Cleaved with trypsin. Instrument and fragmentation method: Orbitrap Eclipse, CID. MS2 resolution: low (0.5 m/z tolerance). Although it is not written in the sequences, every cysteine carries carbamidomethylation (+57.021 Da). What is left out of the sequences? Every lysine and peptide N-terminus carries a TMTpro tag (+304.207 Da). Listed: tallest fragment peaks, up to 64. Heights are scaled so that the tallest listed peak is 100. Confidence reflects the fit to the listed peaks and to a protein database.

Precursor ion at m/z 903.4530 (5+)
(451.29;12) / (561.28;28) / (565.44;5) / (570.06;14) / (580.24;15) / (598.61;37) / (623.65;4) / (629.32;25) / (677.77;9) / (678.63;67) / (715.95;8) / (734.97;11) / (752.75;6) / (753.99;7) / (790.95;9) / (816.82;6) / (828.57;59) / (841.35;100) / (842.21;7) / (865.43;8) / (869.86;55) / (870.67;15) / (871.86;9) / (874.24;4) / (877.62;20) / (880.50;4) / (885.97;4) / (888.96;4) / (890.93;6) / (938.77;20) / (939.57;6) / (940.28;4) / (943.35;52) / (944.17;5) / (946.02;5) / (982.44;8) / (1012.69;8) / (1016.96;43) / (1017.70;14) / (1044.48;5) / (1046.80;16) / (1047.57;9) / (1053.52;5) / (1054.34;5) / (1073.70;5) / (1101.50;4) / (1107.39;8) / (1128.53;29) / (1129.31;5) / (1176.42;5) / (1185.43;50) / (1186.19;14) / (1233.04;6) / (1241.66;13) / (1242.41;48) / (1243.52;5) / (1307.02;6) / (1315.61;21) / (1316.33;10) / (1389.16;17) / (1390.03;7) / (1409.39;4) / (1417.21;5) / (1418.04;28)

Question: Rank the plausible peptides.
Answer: LFPNSLDQTDMHGDSEYNIM[Oxidation]FGPDICGPGTKK (very likely) / LFPNSLDQTDM[Oxidation]HGDSEYNIMFGPDICGPGTKK (long shot)
Too few site-determining ions to place the modification firmly.

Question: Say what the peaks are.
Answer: y10++ = 841.35, y7++ = 678.63, y11++ = 869.86, y12++ = 943.35, b18++ = 1185.43, y13++ = 1016.96, y6++ = 598.61, b14++ = 938.77, b16++ = 1046.80, y5++ = 570.06, b19++ = 1241.66, y1+ = 451.29, y8++ = 734.97, b2+ = 565.44, b22++ = 1417.21

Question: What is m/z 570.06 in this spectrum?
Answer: m/z 570.06 is y5++: the last 5 residues (PGTKK), charge 2+.

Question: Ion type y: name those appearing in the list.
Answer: y1, y5, y6, y7, y8, y10, y11, y12 and y13.

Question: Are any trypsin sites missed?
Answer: Missed sites: 1, after K31.

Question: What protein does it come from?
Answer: Calreticulin (CALR, P27797), residues 112 to 143.